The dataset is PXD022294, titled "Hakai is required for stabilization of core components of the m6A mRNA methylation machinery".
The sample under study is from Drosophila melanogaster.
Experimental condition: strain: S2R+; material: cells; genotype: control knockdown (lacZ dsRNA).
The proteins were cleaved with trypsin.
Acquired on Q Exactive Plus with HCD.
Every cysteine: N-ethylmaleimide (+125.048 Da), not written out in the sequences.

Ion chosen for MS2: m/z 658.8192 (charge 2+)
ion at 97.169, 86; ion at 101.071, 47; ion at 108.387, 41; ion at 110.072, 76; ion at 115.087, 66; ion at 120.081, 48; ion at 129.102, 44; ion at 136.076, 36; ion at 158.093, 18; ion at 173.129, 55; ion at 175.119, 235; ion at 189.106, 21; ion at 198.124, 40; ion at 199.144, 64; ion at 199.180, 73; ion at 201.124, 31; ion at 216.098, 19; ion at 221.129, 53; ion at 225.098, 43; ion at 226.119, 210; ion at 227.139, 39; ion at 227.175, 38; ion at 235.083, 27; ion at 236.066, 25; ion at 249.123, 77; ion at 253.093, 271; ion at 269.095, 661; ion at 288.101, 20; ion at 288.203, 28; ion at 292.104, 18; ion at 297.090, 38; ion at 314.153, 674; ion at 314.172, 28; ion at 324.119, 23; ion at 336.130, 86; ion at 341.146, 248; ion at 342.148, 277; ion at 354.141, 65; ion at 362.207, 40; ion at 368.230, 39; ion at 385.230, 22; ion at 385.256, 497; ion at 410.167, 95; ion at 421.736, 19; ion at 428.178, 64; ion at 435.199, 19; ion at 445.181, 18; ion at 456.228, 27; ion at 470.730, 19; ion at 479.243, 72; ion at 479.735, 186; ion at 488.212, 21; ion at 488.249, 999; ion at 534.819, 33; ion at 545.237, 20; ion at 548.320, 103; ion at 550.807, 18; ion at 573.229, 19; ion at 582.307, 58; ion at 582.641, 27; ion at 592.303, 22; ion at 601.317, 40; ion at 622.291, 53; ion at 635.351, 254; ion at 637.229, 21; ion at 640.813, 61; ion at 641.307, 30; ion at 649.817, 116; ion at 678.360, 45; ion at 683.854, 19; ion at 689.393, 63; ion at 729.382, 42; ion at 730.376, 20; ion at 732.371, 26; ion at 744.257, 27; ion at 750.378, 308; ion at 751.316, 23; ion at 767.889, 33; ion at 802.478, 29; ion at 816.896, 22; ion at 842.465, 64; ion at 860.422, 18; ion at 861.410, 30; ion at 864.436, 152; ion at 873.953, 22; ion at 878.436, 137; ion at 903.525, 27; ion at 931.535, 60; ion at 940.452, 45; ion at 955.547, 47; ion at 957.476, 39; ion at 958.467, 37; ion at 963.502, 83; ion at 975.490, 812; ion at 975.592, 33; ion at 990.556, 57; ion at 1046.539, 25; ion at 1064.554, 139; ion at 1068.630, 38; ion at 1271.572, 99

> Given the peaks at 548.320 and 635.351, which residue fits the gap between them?
Gap 87.031: serine (S), residue mass 87.032.

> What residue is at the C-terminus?
Arginine, written R.

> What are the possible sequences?
CLPQDSYPIR 0.99

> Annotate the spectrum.
101.071: immonium Q
136.076: immonium Y
158.093: y1-17
175.119: y1
198.124: int(PQ-28)
226.119: int(PQ)
288.203: y2
314.153: a2
341.146: int(PQD)
342.148: b2
368.230: y3-17
385.256: y3
428.178: int(PQDS)
479.243: y8-18^2
479.735: y8-17^2
488.249: y8^2
548.320: y4
635.351: y5
649.817: parent-18^2
732.371: y6-18
750.378: y6
860.422: y7-18
861.410: y7-17
878.436: y7
957.476: y8-18
958.467: y8-17
975.490: y8

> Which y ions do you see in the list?
y1, y2, y3, y4, y5, y6, y7 and y8.

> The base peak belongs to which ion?
At m/z 488.249 the ion is y8^2, which denotes the last 8 residues (PQDSYPIR), charge 2+.